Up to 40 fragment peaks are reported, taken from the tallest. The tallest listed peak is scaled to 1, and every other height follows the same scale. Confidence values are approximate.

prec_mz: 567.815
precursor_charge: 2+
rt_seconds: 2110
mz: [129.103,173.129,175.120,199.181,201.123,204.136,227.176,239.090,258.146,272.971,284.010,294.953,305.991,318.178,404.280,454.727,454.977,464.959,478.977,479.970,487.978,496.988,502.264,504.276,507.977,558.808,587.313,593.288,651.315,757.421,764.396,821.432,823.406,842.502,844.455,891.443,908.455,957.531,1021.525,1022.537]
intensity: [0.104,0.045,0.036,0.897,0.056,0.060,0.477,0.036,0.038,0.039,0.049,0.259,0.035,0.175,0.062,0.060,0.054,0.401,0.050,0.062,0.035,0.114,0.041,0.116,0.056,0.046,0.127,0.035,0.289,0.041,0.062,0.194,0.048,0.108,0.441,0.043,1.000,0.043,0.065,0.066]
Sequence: ILSGIM(ox)SVNGK (prob. 99%)
Calculated monoisotopic mass: 1133.6114 Da | Explained intensity: 74% | Cleavages seen: 8 of 10
Assignments:
y1-H2O 129.103
int(LS-CO) 173.129
a2 199.181
int(LS) 201.123
y2 204.136
b2 227.176
int(LSG) 258.146
y3 318.178
y9++ 454.727
y10-H2O++ 502.264
y5 504.276
parent-H2O++ 558.808
y6-CH4SO 587.313
y6 651.315
y8-CH4SO 757.421
y7 764.396
y8 821.432
y9-CH4SO 844.455
y9 908.455
y10 1021.525
y10 13C 1022.537

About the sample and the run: Source species: Homo sapiens. Ions fragmented via HCD.